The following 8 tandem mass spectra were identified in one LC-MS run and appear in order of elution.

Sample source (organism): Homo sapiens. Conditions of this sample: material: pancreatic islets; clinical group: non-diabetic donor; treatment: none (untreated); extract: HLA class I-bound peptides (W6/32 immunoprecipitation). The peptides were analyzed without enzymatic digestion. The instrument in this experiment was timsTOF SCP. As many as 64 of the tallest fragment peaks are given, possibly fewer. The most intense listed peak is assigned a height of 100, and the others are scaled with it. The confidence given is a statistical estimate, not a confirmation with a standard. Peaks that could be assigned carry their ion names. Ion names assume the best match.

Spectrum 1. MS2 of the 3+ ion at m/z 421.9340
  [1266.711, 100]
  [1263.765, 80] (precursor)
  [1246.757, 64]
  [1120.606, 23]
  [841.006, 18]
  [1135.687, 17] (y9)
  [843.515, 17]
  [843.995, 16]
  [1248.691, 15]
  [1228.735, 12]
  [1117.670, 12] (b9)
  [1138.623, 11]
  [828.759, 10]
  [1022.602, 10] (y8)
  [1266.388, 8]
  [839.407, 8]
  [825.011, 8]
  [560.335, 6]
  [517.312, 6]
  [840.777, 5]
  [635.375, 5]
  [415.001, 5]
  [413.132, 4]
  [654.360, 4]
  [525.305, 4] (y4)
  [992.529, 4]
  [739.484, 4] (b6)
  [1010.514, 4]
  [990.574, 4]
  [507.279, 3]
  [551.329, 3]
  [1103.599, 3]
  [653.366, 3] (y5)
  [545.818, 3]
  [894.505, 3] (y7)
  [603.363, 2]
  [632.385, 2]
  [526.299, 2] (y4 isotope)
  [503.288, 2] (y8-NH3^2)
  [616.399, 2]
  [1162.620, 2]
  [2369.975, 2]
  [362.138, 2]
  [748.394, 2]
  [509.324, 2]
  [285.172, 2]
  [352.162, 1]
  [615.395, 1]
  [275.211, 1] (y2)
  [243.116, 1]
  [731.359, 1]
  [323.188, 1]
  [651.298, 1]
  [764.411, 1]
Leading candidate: KLKIQQSYKK 0.90

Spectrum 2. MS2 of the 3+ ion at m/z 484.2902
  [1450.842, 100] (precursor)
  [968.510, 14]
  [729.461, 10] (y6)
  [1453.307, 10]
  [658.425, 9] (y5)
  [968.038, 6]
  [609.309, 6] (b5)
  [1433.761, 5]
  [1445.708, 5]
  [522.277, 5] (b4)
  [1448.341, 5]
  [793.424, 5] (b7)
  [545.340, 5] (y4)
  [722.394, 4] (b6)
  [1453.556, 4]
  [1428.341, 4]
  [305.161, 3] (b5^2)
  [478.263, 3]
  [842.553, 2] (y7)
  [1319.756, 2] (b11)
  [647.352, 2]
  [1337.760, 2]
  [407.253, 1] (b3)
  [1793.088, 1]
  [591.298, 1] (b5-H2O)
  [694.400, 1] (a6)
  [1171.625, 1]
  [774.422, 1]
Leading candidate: RLHDSLAIERKI 0.99

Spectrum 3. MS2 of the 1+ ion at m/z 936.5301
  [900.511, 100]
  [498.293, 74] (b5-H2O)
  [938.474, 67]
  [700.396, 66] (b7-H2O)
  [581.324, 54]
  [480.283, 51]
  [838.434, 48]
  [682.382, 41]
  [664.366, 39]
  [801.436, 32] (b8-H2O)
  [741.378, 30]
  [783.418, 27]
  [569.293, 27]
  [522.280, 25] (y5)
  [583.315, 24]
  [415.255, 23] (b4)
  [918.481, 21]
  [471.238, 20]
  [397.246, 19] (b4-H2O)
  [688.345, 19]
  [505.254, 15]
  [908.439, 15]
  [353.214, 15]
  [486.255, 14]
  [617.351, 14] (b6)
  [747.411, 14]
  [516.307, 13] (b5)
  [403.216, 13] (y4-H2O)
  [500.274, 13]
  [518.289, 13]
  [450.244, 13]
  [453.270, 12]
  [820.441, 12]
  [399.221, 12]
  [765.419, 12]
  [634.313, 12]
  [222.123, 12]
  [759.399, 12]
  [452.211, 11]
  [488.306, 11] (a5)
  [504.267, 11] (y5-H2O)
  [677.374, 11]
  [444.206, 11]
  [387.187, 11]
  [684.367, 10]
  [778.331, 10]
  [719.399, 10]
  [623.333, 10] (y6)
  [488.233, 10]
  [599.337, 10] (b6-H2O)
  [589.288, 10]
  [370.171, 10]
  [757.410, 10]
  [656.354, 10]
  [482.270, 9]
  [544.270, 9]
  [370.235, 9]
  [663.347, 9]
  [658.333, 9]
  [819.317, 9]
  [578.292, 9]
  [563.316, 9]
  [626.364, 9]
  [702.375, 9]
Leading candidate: VLTTTTTTV 0.99

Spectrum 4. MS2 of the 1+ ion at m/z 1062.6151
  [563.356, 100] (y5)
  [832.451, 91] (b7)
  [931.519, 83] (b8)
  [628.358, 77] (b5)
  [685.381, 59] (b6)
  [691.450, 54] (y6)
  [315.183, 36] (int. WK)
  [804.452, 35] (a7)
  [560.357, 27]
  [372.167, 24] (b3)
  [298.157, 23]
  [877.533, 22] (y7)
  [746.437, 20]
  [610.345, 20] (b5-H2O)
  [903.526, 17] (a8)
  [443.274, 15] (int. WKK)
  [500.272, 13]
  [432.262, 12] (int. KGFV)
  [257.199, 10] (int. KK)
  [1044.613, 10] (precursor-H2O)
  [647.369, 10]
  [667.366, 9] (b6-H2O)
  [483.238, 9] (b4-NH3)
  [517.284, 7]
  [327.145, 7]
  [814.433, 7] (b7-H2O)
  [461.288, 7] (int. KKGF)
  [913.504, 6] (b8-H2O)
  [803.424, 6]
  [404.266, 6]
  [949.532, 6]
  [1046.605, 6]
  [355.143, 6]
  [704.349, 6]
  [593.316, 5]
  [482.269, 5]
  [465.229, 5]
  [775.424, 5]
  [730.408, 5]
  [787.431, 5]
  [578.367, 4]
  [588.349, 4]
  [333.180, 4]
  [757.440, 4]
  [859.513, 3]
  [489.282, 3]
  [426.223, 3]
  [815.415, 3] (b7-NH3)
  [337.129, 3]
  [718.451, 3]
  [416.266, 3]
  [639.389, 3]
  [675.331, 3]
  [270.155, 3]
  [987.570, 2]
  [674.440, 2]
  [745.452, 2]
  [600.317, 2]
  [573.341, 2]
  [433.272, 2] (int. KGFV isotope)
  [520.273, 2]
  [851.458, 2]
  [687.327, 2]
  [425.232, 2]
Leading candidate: GQWKKGFVL 0.99

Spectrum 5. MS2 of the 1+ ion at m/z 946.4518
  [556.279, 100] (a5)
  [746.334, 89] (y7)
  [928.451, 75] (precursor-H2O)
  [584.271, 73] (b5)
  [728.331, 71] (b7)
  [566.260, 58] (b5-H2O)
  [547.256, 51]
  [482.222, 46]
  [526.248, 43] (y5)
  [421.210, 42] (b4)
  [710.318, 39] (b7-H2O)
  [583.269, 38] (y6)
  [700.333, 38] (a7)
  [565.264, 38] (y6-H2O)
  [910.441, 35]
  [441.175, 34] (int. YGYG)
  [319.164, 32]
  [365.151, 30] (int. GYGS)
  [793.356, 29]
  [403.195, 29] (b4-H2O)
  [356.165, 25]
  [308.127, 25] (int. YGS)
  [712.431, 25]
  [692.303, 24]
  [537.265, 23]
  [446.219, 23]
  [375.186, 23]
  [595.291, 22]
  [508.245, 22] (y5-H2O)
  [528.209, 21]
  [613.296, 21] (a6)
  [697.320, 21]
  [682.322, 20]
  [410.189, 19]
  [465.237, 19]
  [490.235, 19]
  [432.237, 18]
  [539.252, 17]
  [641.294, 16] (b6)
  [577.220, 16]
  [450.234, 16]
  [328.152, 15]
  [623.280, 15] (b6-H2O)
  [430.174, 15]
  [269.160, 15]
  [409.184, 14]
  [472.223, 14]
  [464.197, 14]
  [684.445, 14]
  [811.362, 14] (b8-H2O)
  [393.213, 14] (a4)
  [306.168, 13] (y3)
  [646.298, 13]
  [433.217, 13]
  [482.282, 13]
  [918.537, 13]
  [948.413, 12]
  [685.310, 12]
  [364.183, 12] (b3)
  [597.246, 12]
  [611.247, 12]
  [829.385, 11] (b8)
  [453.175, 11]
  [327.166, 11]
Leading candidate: SLYGYGSTV 0.99

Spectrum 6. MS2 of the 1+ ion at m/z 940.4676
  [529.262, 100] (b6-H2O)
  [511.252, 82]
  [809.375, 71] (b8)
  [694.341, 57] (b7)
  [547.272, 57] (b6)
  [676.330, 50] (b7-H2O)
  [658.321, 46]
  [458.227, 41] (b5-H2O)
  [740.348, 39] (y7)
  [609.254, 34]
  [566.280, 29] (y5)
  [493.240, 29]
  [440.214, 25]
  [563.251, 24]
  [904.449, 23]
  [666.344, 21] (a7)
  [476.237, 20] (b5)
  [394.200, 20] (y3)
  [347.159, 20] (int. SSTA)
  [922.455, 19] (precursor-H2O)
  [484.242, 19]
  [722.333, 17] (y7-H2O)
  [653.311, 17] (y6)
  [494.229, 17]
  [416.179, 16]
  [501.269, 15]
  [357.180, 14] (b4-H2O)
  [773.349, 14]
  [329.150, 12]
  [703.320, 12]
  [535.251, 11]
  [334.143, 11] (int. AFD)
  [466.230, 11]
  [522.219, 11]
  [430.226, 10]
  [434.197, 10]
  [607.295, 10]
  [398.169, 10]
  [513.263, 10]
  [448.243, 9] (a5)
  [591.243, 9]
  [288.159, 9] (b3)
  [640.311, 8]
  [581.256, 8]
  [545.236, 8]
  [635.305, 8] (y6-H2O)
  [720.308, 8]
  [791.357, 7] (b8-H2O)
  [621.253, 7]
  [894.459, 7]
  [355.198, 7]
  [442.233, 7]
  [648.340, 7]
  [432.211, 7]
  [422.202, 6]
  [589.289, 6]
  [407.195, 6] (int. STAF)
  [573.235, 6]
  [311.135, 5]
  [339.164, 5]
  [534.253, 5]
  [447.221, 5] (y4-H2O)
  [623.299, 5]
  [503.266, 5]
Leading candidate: SISSTAFDI 0.99

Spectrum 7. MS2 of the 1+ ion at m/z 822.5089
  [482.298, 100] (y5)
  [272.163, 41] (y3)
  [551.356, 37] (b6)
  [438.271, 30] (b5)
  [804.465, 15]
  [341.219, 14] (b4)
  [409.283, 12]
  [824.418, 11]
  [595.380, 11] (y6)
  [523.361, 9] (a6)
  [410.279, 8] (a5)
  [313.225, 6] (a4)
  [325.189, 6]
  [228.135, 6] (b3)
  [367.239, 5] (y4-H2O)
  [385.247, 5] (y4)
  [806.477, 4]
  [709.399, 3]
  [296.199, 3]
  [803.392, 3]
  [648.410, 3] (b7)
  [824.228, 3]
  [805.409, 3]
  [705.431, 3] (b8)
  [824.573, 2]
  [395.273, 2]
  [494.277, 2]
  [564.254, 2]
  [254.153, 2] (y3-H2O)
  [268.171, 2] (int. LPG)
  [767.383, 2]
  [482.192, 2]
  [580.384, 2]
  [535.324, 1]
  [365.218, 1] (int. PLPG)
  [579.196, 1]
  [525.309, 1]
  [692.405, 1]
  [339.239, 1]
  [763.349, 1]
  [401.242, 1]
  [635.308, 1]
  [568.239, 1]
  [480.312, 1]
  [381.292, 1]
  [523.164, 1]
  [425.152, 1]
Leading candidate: GVAIPLPGV 0.99

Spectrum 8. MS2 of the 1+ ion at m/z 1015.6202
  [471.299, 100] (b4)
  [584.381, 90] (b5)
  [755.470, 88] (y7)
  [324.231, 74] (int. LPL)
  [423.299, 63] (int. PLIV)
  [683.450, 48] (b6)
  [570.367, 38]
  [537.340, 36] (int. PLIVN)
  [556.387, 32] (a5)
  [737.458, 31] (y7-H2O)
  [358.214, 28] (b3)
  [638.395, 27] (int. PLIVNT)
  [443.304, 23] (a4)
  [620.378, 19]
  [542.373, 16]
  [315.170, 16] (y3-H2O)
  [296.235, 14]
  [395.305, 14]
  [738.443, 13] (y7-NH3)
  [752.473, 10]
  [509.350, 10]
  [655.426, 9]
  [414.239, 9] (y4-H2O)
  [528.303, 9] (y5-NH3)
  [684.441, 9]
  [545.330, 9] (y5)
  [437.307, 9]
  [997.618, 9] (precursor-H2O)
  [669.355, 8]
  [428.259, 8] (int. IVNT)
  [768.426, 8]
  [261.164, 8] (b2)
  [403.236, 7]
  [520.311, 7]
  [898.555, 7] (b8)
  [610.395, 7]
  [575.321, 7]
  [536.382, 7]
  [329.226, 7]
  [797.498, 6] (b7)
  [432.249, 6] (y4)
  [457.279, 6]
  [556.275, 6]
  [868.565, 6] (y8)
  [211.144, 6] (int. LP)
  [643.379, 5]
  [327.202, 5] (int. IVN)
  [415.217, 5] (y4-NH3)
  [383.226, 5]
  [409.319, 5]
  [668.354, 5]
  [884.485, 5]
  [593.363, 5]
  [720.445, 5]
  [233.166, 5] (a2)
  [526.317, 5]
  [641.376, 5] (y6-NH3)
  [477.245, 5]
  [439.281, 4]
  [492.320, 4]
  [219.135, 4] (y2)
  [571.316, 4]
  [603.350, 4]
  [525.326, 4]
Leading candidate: FLPLIVNTV 0.99